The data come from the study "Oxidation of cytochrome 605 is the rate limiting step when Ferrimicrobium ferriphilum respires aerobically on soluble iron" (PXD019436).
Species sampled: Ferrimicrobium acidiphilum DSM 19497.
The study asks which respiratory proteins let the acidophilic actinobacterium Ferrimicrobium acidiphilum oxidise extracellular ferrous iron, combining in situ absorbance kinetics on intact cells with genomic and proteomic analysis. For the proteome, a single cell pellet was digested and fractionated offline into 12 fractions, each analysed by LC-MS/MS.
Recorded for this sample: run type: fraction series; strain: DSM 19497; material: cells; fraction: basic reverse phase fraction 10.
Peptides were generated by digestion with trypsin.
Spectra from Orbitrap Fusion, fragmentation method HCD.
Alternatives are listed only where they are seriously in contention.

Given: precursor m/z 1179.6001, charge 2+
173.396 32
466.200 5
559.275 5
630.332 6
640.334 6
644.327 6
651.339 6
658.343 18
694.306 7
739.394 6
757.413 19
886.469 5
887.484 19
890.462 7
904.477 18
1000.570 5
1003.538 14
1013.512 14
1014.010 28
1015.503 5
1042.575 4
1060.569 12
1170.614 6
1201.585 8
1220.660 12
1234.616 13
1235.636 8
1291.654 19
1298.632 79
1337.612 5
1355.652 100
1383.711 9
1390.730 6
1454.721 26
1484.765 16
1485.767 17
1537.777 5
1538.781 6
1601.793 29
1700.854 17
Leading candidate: AIESTGVVFVGPPPEAIEVM[Oxidation]GDK
How sure: fairly high, 90%
Lower-ranked matches: none close
Share of listed intensity explained: 70%; Bonds covered: 9 of 22; Measured neutral mass: 2357.186 Da; Order not shown by the fragments: A1-G6, P13-I17, E18-V19, M20-K23
Annotation: 1355.652 is y13, 1298.632 is y12, 1601.793 is y15, 1014.010 is y20-H2O++, 1454.721 is y14, 757.413 is b8, 1291.654 is y13-CH4SO, 904.477 is b9, 658.343 is b7, 1700.854 is y16, 1003.538 is b10, 1060.569 is b11, 1201.585 is y11, 694.306 is y6, 1390.730 is y14-CH4SO, 1170.614 is parent-H2O++, 739.394 is b8-H2O, 640.334 is b7-H2O, 559.275 is b6, 886.469 is b9-H2O, 466.200 is y4, 1042.575 is b11-H2O